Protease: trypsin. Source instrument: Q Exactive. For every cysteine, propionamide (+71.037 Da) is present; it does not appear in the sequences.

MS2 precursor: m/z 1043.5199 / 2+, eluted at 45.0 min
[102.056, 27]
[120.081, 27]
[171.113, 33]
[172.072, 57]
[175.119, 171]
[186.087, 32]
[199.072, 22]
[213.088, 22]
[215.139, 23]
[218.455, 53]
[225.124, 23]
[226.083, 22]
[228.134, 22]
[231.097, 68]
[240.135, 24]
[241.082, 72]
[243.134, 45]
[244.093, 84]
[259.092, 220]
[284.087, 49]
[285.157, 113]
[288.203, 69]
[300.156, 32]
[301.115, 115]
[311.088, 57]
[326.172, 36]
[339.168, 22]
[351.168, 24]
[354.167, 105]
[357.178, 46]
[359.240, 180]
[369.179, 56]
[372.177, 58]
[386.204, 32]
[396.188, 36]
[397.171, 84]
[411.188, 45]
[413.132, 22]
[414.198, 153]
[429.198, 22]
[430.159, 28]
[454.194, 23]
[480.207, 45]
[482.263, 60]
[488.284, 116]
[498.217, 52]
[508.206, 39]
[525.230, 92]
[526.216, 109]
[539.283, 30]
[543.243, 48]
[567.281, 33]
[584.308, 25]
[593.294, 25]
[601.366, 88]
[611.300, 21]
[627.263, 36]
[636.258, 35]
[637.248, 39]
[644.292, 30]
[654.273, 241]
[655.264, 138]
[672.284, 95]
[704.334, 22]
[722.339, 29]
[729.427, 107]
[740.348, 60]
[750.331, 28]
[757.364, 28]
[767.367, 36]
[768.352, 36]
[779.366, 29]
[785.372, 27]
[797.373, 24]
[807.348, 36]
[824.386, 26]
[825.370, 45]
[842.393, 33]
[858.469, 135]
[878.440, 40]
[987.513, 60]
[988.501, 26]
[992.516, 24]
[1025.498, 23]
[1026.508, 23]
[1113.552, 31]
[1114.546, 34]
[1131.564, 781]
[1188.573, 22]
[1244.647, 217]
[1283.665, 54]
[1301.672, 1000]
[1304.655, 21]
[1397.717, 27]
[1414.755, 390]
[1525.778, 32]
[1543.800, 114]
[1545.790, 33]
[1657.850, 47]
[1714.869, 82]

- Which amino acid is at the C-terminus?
  It is arginine (R).

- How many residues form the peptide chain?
  Residues: 19.

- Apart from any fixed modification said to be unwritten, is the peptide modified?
  None.

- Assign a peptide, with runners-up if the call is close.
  {"EELGNELGLSGEEQLEALR": "99%"}

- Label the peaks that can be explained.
  1301.672 (y12+), 1131.564 (y10+), 1414.755 (y13+), 654.273 (b6-H2O+), 259.092 (b2+), 1244.647 (y11+), 359.240 (y3+), 175.119 (y1+), 414.198 (int(ELGN)), 655.264 (b6-NH3+), 858.469 (y7+), 488.284 (y4+), 301.115 (int(GNE)), 1543.800 (y14+), 285.157 (int(LGN)), 526.216 (b5-NH3+), 729.427 (y6+), 354.167 (b3-H2O+), 672.284 (b6+), 525.230 (b5-H2O+), 601.366 (y5+), 244.093 (int(NE)), 1714.869 (y16+), 241.082 (b2-H2O+), 288.203 (y2+), 231.097 (a2+), 987.513 (y8+), 372.177 (b3+), 172.072 (int(GN)), 1283.665 (y12-H2O+), 543.243 (b5+), 1657.850 (y15+), 357.178 (int(NEL)), 243.134 (int(EL)), 825.370 (b8-NH3+), 411.188 (b4-H2O+), 1114.546 (y10-NH3+), 842.393 (b8+), 171.113 (int(LG)), 1525.778 (y14-H2O+), 300.156 (int(ELG)), 1113.552 (y10-H2O+), 644.292 (a6+), 102.056 (a1+), 1397.717 (y13-NH3+), 785.372 (b7+), 824.386 (b8-H2O+), 225.124 (int(EL-H2O)), 215.139 (int(EL-CO)), 429.198 (b4+), 226.083 (int(NE-H2O)), 339.168 (int(NEL-H2O))

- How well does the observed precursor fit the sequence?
  Computed m/z 1043.5186, giving +1.3 ppm error.